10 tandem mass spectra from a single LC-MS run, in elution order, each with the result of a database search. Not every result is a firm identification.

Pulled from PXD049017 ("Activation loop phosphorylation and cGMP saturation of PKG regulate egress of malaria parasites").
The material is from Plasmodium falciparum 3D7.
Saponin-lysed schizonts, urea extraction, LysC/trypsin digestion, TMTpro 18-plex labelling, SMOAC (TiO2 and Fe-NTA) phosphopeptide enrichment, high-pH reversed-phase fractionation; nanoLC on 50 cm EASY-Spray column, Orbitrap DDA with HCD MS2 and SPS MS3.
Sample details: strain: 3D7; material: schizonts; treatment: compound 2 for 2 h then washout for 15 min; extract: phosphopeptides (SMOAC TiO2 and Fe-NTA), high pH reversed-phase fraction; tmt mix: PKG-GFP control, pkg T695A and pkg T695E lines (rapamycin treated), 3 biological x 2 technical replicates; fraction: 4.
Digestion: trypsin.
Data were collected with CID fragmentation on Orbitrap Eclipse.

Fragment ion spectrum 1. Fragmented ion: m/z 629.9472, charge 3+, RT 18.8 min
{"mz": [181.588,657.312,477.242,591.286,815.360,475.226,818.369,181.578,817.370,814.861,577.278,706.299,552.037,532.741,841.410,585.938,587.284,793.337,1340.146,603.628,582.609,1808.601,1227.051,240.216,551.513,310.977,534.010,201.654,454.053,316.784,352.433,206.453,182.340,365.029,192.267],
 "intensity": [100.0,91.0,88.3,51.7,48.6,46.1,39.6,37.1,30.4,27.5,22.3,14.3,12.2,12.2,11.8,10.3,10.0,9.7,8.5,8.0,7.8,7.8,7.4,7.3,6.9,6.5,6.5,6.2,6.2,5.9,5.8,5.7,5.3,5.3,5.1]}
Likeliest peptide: [TMTpro]-T[Phospho]HSNDRSNDSNTR 75%; [TMTpro]-THS[Phospho]NDRSNDSNTR 15%
Same sequence; the site is what is uncertain.
Peak annotations (best match): {"657.312": "b9-98(2+)", "477.242": "y4", "475.226": "y8(2+)", "706.299": "y6", "532.741": "y9(2+)", "841.410": "b5-98", "793.337": "y7"}

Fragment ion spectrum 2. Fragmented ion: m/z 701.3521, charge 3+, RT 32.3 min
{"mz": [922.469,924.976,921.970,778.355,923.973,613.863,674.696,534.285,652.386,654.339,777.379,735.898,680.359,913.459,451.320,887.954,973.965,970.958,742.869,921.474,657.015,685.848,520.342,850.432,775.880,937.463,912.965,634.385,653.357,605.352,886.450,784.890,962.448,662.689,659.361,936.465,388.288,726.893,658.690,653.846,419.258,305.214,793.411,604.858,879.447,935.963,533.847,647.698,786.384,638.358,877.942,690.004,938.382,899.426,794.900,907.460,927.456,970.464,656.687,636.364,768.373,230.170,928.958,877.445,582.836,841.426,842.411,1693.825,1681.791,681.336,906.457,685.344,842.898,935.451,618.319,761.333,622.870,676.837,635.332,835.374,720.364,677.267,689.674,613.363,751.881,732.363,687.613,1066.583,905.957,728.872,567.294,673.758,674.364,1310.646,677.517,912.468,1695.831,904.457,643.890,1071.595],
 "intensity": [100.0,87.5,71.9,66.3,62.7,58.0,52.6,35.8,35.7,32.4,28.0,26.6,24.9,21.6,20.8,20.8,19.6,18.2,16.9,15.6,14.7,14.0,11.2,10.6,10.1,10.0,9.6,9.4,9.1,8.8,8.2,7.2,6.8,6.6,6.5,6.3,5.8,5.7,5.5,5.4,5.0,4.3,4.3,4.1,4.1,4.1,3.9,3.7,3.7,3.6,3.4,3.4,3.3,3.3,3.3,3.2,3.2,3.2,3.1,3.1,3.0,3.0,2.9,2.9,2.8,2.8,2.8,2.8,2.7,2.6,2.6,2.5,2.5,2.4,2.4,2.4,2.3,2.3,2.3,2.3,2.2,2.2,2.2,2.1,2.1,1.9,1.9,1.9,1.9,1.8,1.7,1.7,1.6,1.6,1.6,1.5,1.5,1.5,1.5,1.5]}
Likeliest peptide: [TMTpro]-NDEDC[Carbamidomethyl]K[TMTpro]NS[Phospho]K[TMTpro] 99%
Formula: C65[13C]21H144N17[15N]6O32PS
Peak annotations: {"778.355": "b4", "613.863": "y5-98(2+)", "534.285": "b2", "654.339": "y5-17(2+)", "777.379": "b8-98(2+)", "735.898": "y7-98(2+)", "451.320": "y1", "742.869": "b7(2+)", "685.848": "b6(2+)", "520.342": "y2-98", "775.880": "y7-18(2+)", "634.385": "y3-98", "784.890": "y7(2+)", "653.846": "y5-18(2+)", "419.258": "b1", "305.214": "cleaved tag", "793.411": "y8-98(2+)", "533.847": "y4-98(2+)", "938.382": "b5", "582.836": "y4(2+)", "618.319": "y2", "761.333": "b4-17", "676.837": "b6-18(2+)", "635.332": "a3", "720.364": "y6(2+)", "732.363": "y3"}

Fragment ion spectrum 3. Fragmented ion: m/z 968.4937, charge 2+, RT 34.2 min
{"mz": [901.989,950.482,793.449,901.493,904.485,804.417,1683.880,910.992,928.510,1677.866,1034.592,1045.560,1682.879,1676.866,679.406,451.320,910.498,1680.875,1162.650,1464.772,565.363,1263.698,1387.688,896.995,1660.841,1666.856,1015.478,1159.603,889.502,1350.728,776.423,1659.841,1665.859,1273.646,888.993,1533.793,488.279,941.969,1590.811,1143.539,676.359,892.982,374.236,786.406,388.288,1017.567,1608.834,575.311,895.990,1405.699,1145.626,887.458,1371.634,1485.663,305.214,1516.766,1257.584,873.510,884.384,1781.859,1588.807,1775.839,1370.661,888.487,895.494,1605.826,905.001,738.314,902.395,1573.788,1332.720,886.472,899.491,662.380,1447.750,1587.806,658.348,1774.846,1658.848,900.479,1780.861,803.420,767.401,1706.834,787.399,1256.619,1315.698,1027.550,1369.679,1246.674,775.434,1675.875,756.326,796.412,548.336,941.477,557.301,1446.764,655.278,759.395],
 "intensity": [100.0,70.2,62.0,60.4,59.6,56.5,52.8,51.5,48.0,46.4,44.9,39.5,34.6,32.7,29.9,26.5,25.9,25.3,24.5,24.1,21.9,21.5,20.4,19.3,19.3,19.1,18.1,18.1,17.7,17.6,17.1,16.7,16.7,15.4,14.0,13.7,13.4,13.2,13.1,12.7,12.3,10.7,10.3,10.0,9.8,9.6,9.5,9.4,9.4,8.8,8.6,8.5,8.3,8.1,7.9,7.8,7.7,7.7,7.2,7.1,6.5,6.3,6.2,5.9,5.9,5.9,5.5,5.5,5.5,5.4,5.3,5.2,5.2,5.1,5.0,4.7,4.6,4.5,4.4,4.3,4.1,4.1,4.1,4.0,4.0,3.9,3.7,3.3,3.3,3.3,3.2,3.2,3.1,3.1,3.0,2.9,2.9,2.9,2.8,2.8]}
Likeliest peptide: [TMTpro]-S[Phospho]NSTQIQNNNK[TMTpro] 99%
Formula: C64[13C]14H133N20[15N]4O30P
Peak annotations: {"793.449": "y4", "904.485": "y5-17", "804.417": "b5-98", "1034.592": "y6", "1045.560": "b7-98", "679.406": "y3", "451.320": "y1", "1162.650": "y7", "1464.772": "y10", "565.363": "y2", "1263.698": "y8", "1387.688": "b10-98", "1015.478": "b6", "1159.603": "b8-98", "1350.728": "y9", "776.423": "y4-17", "1273.646": "b9-98", "488.279": "b2-98", "1143.539": "b7", "676.359": "b4-98", "1017.567": "y6-17", "575.311": "b3-98", "1145.626": "y7-17", "1371.634": "b9", "1485.663": "b10", "305.214": "cleaved tag", "1257.584": "b8", "884.384": "b5-18", "902.395": "b5", "1332.720": "y9-18", "662.380": "y3-17", "1447.750": "y10-17", "1246.674": "y8-17", "775.434": "y4-18", "756.326": "b4-18", "548.336": "y2-17", "1446.764": "y10-18", "655.278": "b3-18"}

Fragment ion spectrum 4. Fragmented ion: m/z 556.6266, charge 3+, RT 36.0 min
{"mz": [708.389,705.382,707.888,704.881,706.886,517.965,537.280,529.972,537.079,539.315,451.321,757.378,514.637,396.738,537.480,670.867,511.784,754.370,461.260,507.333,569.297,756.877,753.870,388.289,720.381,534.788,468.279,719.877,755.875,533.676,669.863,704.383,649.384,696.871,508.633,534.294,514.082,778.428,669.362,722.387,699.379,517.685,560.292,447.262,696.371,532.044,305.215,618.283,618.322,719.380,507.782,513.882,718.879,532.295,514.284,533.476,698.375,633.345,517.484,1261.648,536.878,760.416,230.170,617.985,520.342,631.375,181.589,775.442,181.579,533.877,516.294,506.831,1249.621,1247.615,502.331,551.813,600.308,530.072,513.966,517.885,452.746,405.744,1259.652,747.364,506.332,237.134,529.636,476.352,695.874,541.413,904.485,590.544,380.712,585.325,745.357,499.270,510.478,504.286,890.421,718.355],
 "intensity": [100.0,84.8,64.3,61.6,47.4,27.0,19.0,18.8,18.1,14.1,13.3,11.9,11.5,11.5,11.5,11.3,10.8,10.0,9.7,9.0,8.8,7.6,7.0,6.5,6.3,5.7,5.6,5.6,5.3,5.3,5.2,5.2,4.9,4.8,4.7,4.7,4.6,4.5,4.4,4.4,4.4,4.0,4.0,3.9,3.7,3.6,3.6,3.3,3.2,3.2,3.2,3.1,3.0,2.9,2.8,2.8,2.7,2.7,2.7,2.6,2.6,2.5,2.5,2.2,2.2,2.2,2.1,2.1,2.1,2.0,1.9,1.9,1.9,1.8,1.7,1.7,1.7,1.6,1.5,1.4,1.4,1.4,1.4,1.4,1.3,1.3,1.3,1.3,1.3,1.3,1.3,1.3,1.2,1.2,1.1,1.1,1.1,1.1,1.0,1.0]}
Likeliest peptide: [TMTpro]-YAPREES[Phospho]K[TMTpro] 90%
Formula: C58[13C]14H117N14[15N]4O24P
Peak annotations: {"539.315": "b2", "451.321": "y1", "396.738": "b4(2+)", "461.260": "b5(2+)", "468.279": "b1", "649.384": "y3-98", "778.428": "y4-98", "560.292": "b7-98(2+)", "305.215": "cleaved tag", "618.322": "y2", "520.342": "y2-98", "775.442": "b4-17", "516.294": "y6-98(2+)", "551.813": "y7-98(2+)", "600.308": "y2-18", "452.746": "b5-17(2+)", "747.364": "y3", "904.485": "b5-17"}

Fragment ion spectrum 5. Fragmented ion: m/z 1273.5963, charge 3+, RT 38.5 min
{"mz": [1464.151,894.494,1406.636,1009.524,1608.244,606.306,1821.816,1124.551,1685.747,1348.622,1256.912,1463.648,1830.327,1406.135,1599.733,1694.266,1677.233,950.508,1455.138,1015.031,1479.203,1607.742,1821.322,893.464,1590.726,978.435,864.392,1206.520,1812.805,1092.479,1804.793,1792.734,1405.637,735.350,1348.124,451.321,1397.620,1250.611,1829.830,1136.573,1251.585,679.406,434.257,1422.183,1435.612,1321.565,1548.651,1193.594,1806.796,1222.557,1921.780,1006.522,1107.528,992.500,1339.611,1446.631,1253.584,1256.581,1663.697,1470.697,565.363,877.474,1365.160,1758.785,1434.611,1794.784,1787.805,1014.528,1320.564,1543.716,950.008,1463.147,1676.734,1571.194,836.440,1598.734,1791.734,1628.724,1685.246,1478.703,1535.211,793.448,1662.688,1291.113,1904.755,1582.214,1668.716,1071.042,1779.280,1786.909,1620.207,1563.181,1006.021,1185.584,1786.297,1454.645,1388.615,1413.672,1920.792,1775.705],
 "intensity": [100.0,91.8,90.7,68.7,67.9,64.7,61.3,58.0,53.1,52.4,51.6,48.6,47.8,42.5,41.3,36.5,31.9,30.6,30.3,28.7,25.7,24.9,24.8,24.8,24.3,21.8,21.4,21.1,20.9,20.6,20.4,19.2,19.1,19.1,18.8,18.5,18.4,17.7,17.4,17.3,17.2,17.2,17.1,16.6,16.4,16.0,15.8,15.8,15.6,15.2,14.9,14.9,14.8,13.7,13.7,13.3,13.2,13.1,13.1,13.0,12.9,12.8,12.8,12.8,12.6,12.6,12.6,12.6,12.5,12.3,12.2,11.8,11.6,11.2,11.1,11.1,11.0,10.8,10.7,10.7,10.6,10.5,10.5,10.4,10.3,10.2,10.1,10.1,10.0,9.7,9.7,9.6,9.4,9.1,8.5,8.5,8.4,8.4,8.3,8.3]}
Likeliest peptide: [TMTpro]-EGDEENNNNNNNEEINK[TMTpro]DDDTNNNK[TMTpro] 99%
Formula: C133[13C]21H243N41[15N]6O65
Peak annotations: {"894.494": "y5", "1406.636": "b19(2+) iso2", "1009.524": "y6", "606.306": "b3", "1124.551": "y7", "1348.622": "b18(2+) iso1", "1406.135": "b19(2+) iso1", "1015.031": "y12(2+) iso1", "893.464": "y10(2+)", "978.435": "b6", "864.392": "b5", "1206.520": "b8", "1092.479": "b7", "1792.734": "b13 iso1", "1405.637": "b19(2+)", "735.350": "b4", "1348.124": "b18(2+)", "451.321": "y1", "679.406": "y3", "434.257": "b1", "1435.612": "b10 iso1", "1321.565": "b9 iso1", "1548.651": "b11", "1222.557": "y8-17", "1921.780": "b14 iso1", "1006.522": "y12-17(2+) iso1", "1107.528": "y7-17", "992.500": "y6-17", "1339.611": "b18-17(2+)", "1663.697": "b12 iso1", "565.363": "y2", "877.474": "y5-17", "1434.611": "b10", "1014.528": "y12(2+)", "1320.564": "b9", "950.008": "y11(2+)", "1463.147": "b20(2+)", "836.440": "y9(2+)", "1598.734": "y22-17(2+)", "1791.734": "b13", "793.448": "y4", "1662.688": "b12", "1006.021": "y12-17(2+)", "1454.645": "b20-17(2+)", "1920.792": "b14"}

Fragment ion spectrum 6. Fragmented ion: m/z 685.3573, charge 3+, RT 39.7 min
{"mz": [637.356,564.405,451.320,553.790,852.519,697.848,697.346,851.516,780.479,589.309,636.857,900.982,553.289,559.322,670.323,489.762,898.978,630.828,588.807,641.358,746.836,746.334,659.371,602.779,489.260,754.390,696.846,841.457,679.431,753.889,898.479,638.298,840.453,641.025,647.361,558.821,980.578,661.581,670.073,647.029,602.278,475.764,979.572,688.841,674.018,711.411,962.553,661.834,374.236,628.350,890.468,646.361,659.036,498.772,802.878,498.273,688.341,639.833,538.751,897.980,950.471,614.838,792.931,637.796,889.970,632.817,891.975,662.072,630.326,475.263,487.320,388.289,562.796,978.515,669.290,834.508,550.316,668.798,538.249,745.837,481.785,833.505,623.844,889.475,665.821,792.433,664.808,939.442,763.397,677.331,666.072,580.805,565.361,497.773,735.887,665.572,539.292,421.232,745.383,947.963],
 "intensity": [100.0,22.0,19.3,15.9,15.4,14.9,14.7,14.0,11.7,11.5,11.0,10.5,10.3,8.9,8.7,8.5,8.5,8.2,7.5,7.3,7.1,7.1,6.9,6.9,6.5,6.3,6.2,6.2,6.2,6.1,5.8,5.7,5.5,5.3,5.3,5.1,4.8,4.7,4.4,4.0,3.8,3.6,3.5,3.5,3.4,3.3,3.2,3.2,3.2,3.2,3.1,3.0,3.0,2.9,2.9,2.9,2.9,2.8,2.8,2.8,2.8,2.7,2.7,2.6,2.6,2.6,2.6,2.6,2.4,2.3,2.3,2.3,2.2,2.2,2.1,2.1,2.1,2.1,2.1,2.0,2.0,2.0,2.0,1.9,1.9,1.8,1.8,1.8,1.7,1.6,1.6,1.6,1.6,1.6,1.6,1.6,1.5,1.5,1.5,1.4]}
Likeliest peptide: [TMTpro]-S[Phospho]ISHEHQATDLK[TMTpro] 75%; [TMTpro]-SIS[Phospho]HEHQATDLK[TMTpro] 20%
Same sequence; the site is what is uncertain.
Peak annotations (best match): {"564.405": "y2", "451.320": "y1", "851.516": "y5", "780.479": "y4", "553.289": "b7-98(2+)", "588.807": "b8-98(2+)", "489.260": "b6-98(2+)", "696.846": "b10-98(2+)", "679.431": "y3", "840.453": "b5-98", "558.821": "y7(2+)", "602.278": "b7(2+)", "979.572": "y6", "711.411": "b4-98", "962.553": "y6-17", "538.751": "b6(2+) iso1", "637.796": "b8(2+)", "487.320": "b2-98", "834.508": "y5-18 iso1", "538.249": "b6(2+)", "745.837": "b10(2+)", "833.505": "y5-18"}

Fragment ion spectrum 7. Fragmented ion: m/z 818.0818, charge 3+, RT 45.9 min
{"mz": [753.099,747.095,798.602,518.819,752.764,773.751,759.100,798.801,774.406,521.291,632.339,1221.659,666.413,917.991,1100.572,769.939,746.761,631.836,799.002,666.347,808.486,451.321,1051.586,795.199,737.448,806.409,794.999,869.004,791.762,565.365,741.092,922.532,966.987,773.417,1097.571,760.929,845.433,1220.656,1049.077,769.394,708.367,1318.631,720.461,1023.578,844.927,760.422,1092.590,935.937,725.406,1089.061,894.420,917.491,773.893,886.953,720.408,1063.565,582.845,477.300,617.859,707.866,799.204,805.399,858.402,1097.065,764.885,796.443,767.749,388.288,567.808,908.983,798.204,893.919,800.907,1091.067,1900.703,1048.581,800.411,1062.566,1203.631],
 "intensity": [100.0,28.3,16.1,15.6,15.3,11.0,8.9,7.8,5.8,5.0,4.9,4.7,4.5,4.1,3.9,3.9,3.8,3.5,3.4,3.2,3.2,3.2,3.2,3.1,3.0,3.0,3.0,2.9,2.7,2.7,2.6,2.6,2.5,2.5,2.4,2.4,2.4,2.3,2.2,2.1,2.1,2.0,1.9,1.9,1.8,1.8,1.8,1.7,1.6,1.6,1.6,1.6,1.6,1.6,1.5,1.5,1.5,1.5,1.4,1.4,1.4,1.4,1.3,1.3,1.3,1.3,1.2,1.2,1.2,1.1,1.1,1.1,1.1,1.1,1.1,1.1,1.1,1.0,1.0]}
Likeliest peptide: [TMTpro]-TDK[TMTpro]T[Phospho]GAS[Phospho]TNAATNK[TMTpro] 99%
Formula: C78[13C]21H171N21[15N]6O39P2
Peak annotations: {"518.819": "b4-98(2+)", "521.291": "b2", "632.339": "b6(2+) iso1", "666.413": "y3", "631.836": "b6(2+)", "666.347": "b7-98(2+)", "808.486": "y5", "451.321": "y1", "737.448": "y4", "565.365": "y2", "922.532": "y6", "845.433": "b11-98(2+) iso1", "1220.656": "y10-98", "1318.631": "y10", "1023.578": "y7", "844.927": "b11-98(2+)", "1092.590": "y8-98", "935.937": "b12-17(2+)", "894.420": "b11(2+) iso1", "917.491": "y12-98(2+)", "773.893": "b9-98(2+)", "582.845": "b6-98(2+)", "477.300": "b3(2+)", "858.402": "b10(2+)", "567.808": "b4(2+)", "893.919": "b11(2+)"}

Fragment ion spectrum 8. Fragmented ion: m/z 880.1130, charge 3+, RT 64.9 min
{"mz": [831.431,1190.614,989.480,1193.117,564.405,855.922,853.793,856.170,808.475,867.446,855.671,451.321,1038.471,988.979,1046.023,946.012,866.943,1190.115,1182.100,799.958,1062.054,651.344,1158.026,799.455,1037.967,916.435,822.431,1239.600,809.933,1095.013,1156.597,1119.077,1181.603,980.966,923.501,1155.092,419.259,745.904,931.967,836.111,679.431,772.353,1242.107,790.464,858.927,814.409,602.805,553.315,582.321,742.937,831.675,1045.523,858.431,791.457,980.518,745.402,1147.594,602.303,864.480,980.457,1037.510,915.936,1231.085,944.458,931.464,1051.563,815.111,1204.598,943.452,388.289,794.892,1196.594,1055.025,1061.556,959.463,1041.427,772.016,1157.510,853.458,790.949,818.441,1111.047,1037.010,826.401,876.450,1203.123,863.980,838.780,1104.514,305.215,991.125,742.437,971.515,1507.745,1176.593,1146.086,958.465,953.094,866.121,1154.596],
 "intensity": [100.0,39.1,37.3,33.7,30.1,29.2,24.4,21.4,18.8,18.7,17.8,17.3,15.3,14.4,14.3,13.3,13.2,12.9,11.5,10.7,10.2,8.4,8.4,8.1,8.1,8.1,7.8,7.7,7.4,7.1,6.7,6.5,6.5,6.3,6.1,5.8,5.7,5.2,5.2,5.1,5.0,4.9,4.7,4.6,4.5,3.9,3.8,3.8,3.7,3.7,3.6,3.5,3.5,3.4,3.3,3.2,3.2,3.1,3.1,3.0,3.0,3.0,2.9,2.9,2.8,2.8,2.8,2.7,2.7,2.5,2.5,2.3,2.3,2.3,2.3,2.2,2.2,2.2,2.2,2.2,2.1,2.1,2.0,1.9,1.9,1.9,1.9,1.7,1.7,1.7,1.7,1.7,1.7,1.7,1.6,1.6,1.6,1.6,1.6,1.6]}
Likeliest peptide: [TMTpro]-NYS[Phospho]YENK[TMTpro]QDEDIK[TMTpro] 99%
Formula: C94[13C]21H180N21[15N]6O40P
Peak annotations: {"564.405": "y2", "808.475": "y4", "867.446": "b9-98(2+) iso1", "451.321": "y1", "1038.471": "b11(2+) iso1", "988.979": "b11-98(2+)", "866.943": "b9-98(2+)", "799.958": "y8(2+) iso1", "651.344": "b3-98", "799.455": "y8(2+)", "1037.967": "b11(2+)", "980.966": "b10(2+) iso1", "923.501": "y5", "419.259": "b1", "745.904": "b7-98(2+) iso1", "931.967": "b10-98(2+) iso1", "679.431": "y3", "790.464": "y4-18", "814.409": "b4-98", "582.321": "b2", "1045.523": "b12-98(2+)", "791.457": "y4-17", "745.402": "b7-98(2+)", "864.480": "y9(2+) iso1", "980.457": "b10(2+)", "915.936": "b9(2+)", "944.458": "b5-98 iso1", "931.464": "b10-98(2+)", "1051.563": "y6", "943.452": "b5-98", "1061.556": "y12-98(2+)", "1041.427": "b5", "790.949": "y8-17(2+)", "863.980": "y9(2+)", "305.215": "cleaved tag", "742.437": "y7(2+)"}

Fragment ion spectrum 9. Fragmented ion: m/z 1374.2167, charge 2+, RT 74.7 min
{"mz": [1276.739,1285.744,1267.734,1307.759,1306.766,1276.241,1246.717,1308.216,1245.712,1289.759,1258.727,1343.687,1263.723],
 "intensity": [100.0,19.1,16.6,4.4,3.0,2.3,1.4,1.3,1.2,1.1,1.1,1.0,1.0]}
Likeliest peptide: [TMTpro]-PGS[Phospho]TK[TMTpro]S[Phospho]DTK[TMTpro]LENEIR 30%; [TMTpro]-PGS[Phospho]T[Phospho]K[TMTpro]SDTK[TMTpro]LENEIR 15%; [TMTpro]-PGST[Phospho]K[TMTpro]S[Phospho]DTK[TMTpro]LENEIR 10%
Same sequence; the site is what is uncertain.
Peak annotations (best match): {"1307.759": "y8 iso1", "1306.766": "y8", "1289.759": "y8-17", "1343.687": "b7-98"}

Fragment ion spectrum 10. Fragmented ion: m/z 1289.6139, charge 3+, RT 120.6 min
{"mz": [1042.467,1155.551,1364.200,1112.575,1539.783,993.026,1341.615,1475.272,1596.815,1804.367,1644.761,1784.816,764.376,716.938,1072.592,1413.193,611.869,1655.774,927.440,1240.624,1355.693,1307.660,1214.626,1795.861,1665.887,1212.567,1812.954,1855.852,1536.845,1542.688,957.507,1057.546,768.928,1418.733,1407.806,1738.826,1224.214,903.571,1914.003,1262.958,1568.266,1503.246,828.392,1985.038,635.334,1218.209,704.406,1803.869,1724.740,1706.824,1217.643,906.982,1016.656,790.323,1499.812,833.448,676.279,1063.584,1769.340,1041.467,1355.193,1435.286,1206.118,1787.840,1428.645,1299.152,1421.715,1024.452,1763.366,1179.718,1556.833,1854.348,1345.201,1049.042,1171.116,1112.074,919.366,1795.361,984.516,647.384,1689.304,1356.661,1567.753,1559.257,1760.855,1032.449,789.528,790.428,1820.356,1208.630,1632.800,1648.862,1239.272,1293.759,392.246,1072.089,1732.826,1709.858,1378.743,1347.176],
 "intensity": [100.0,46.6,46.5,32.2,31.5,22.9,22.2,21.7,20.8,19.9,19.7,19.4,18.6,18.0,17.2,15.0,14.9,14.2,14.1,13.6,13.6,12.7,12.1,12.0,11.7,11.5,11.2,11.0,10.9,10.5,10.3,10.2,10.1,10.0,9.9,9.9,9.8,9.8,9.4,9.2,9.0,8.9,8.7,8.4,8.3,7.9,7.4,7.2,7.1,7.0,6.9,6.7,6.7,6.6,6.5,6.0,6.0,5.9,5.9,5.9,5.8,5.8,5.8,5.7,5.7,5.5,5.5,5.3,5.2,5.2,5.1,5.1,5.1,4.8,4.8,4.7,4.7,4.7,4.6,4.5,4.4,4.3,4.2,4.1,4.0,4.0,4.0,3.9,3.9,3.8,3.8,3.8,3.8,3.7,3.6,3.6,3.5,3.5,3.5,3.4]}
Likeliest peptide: [TMTpro]-SNEEYDIGESNIEATFEENNYLNK[TMTpro]LS[Phospho]R 99%
Formula: C151[13C]14H255N38[15N]4O62P
Peak annotations: {"1042.467": "b6", "1155.551": "b7", "1364.200": "y21-98(2+)", "993.026": "y14-98(2+)", "1341.615": "b9", "1784.816": "b13", "764.376": "b4", "1413.193": "y21(2+)", "1655.774": "b12", "927.440": "b5", "1307.660": "y20-98(2+)", "1214.626": "y18-98(2+)", "1665.887": "y11-98", "1212.567": "b8", "1812.954": "y12-98", "1855.852": "b14", "1536.845": "y10-98", "1542.688": "b11", "957.507": "y13-98(2+)", "1057.546": "y15-98(2+)", "768.928": "y10-98(2+)", "1407.806": "y9-98", "903.571": "y5-98", "1914.003": "y13-98", "1503.246": "y23-98(2+)", "1985.038": "y14-98", "635.334": "b3", "704.406": "y9-98(2+)", "1706.824": "b24(2+)", "906.982": "y12-98(2+)", "1016.656": "y6-98", "833.448": "y11-98(2+)", "1428.645": "b10", "1421.715": "y22-98(2+)", "1024.452": "b6-18", "1763.366": "b25(2+)", "1179.718": "y7-98", "1171.116": "y17-98(2+)", "984.516": "y5-17", "647.384": "y8-98(2+)", "1689.304": "y26-98(2+)", "789.528": "y4-98", "1293.759": "y8-98", "392.246": "b1"}